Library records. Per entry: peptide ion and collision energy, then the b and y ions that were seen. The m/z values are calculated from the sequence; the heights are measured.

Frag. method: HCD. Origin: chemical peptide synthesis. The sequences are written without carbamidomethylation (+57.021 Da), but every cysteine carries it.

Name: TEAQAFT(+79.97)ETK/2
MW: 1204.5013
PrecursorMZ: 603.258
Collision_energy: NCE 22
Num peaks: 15
147.1128 2 y1
231.0975 84 b2
248.1605 4 y2
302.1347 26 b3
377.2031 4 y3
430.1932 20 b4
488.2128 20 y8++
501.2303 14 b5
552.7341 4 y9++
558.2171 10 y4
648.2988 4 b6
705.2855 17 y5
776.3226 53 y6
904.3812 9 y7
975.4183 100 y8

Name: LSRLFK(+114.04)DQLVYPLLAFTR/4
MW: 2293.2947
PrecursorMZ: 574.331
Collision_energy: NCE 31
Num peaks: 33
175.1190 7 y1
201.1234 3 b2
212.1212 2 y3++
247.6397 3 y4++
276.1666 9 y2
304.1818 6 y5++
357.2245 3 b3
409.2502 12 y7++
423.2350 45 y3
438.9225 2 b10+++
470.3085 2 b4
490.7818 3 y8++
493.2769 2 b11+++
494.2722 100 y4
525.6278 2 b12+++
551.8038 6 b8++
607.3562 97 y5
608.3458 47 b9++
617.3770 12 b5
657.8801 41 b10++
707.4016 2 b17+++
720.4403 13 y6
739.4117 53 b11++
787.9381 17 b12++
817.4930 19 y7
844.4802 26 b13++
901.0222 2 b14++
936.5407 4 b15++
974.5418 2 b7
980.5564 3 y8
1102.6003 2 b8
1314.7528 5 b10
1477.8162 2 b11

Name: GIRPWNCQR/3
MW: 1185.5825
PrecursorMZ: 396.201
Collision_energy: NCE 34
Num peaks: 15
164.1106 3 b3++
171.1128 7 b2
175.1190 100 y1
289.1292 1 y4++
303.1775 17 y2
327.2139 29 b3
424.2667 6 b4
430.6952 3 y6++
463.2082 40 y3
508.7458 22 y7++
577.2511 24 y4
610.3460 10 b5
724.3889 6 b6
763.3304 7 y5
860.3832 10 y6

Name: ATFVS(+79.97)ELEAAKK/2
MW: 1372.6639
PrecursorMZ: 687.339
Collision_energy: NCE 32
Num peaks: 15
147.1128 100 y1
173.0921 40 b2
275.2078 29 y2
320.1605 24 b3
346.2449 35 y3
417.2820 51 y4
419.2289 10 b4
546.3246 38 y5
601.2969 22 y10++
651.8207 17 y11++
659.4086 45 y6
788.4512 35 y7
955.4496 74 y8
1054.5181 16 y9
1201.5864 15 y10

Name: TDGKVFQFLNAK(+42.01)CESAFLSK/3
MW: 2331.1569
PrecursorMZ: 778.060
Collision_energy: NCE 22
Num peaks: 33
147.1128 16 y1
234.1448 33 y2
347.2289 22 y3
462.2347 23 b8++
471.2235 9 y8++
494.2973 17 y4
501.2667 7 b5
518.7767 9 b9++
556.2762 31 y9++
565.3344 8 y5
575.7982 24 b10++
591.7948 20 y10++
611.3168 31 b11++
648.3351 9 b6
648.8163 41 y11++
652.3665 18 y6
696.3695 29 b12++
705.3583 8 y12++
776.3937 33 b7
778.8925 26 y13++
781.4091 30 y7
842.9218 16 y14++
919.9407 5 b16++
923.4622 37 b8
941.4397 100 y8
993.4749 19 b17++
1036.5463 35 b9
1050.0170 20 b18++
1111.5452 49 y9
1150.5891 18 b10
1182.5823 26 y10
1221.6262 17 b11
1296.6252 40 y11

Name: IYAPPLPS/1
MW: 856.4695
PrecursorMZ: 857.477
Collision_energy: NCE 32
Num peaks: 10
203.1026 15 y2
277.1547 5 b2
316.1867 2 y3
348.1918 3 b3
413.2395 5 y4
445.2445 2 b4
510.2922 100 y5
542.2973 3 b5
581.3293 3 y6
655.3813 6 b6

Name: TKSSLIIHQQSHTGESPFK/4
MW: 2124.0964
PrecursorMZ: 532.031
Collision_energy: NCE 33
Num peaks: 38
147.1128 44 y1
230.1499 33 b2
294.1812 10 y2
317.1819 6 b3
391.2340 25 y3
451.7220 4 y8++
461.5531 8 y12+++
478.2660 22 y4
495.2380 4 y9++
499.2478 8 y13+++
517.2980 11 b5
536.9425 17 y14+++
549.9531 6 b15+++
559.2673 3 y10++
574.6371 19 y15+++
578.9638 12 b16+++
603.6478 15 y16+++
607.3086 10 y5
611.3148 7 b17+++
623.2966 11 y11++
630.3821 14 b6
632.6585 68 y17+++
664.3301 40 y6
675.3568 10 y18+++
680.8702 8 b12++
691.8260 100 y12++
743.4662 6 b7
748.3680 60 y13++
765.3777 42 y7
804.9101 32 y14++
861.4521 17 y15++
867.9421 6 b16++
902.4366 8 y8
904.9681 4 y16++
948.4841 6 y17++
989.4687 8 y9
1117.5272 8 y10
1245.5858 7 y11

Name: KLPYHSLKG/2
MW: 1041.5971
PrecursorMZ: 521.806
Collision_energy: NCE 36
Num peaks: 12
204.1343 31 y2
242.1863 24 b2
317.2183 7 y3
363.7003 7 b6++
401.2163 24 y7++
404.2504 17 y4
541.3093 38 y5
704.3726 21 y6
726.3933 24 b6
801.4254 100 y7
839.4774 7 b7
914.5094 10 y8

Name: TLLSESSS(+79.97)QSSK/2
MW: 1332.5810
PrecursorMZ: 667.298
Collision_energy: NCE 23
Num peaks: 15
147.1128 5 y1
215.1390 86 b2
234.1448 5 y2
321.1768 8 y3
328.2231 26 b3
415.2551 13 b4
449.2354 5 y4
544.2977 9 b5
560.2319 76 y10++
631.3297 7 b6
703.2658 6 y6
790.2979 26 y7
919.3405 12 y8
1006.3725 100 y9
1119.4565 72 y10

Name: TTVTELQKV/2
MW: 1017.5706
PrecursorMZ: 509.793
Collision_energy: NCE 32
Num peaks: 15
118.0863 7 y1
203.1026 74 b2
246.1812 44 y2
302.1711 3 b3
359.2107 2 y6++
374.2398 17 y3
403.2187 3 b4
487.3239 23 y4
532.2613 3 b5
616.3665 27 y5
645.3454 2 b6
717.4141 100 y6
773.4039 6 b7
816.4825 83 y7
917.5302 10 y8